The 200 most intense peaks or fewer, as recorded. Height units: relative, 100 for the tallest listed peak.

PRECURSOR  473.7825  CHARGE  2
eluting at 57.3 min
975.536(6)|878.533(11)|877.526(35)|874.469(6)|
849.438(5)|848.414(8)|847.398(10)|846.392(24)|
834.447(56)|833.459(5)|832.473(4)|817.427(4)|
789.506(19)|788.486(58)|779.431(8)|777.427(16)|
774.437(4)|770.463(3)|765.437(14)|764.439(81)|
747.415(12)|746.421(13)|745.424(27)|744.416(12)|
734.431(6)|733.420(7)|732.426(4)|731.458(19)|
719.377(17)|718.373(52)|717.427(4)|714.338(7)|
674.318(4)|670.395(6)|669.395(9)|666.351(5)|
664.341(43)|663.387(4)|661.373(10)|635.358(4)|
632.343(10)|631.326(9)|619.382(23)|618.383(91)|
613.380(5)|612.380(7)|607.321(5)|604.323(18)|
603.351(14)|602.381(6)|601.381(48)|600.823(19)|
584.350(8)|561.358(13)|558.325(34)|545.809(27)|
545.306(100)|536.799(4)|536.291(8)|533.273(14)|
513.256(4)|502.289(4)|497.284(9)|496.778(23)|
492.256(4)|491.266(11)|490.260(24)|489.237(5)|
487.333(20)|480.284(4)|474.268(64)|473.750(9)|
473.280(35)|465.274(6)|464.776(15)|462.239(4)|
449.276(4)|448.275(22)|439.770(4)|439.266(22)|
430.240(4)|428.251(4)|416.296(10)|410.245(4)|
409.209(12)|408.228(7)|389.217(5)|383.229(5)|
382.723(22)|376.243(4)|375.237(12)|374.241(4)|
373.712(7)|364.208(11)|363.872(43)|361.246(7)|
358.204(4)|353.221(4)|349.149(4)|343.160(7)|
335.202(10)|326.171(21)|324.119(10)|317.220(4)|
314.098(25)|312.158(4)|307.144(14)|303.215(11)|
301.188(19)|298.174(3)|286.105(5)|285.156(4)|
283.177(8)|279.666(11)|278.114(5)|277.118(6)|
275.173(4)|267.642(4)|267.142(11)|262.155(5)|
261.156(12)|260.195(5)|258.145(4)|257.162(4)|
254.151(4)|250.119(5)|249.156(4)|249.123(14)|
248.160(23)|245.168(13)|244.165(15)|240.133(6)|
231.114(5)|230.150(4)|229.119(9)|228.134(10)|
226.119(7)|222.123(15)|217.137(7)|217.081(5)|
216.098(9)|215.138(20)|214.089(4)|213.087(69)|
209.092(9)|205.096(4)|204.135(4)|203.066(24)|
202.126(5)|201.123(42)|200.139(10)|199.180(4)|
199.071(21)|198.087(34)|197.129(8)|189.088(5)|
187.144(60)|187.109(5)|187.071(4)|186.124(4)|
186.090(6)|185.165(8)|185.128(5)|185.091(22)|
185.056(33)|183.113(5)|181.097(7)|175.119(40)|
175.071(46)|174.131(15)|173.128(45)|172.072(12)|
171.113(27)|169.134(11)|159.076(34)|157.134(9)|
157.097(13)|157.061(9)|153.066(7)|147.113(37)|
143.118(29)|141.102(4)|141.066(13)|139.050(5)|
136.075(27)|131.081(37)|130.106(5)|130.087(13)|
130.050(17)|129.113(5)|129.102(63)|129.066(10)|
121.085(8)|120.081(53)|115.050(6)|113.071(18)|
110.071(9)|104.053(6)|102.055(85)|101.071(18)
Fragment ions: 147.113 -> y1+, 248.160 -> y2+, 361.246 -> y3+, 448.275 -> y4+, 561.358 -> y5+, 618.383 -> y6+, 731.458 -> y7+, 788.486 -> y8+, 159.076 -> b2+, 216.098 -> b3+, 129.102 -> y1-H2O+, 130.087 -> y1-NH3+, 230.150 -> y2-H2O+, 141.066 -> b2-H2O+, 198.087 -> b3-H2O+, 131.081 -> a2+, 464.776 -> prec-H2O++, 449.276 -> y4+ 13C, 465.274 -> prec-H2O++ 13C, 619.382 -> y6+ 13C
Best candidate: GTGIGLSLTK, 0.75; GTGLGLSITK, 0.25
Probably co-isolated: DSEPDIYNAIKR (3+, m/z 474.24): 175.119 -> y1+, 203.066 -> b2+, 303.215 -> y2+, 416.296 -> y3+, 487.333 -> y4+, 601.381 -> y5+, 764.439 -> y6+, 877.526 -> y7+

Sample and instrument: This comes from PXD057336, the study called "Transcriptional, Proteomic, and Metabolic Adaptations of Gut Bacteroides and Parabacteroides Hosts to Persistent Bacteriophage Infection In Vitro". The peptides result from digestion with trypsin. Which instrument and fragmentation? Orbitrap Exploris 480 and HCD.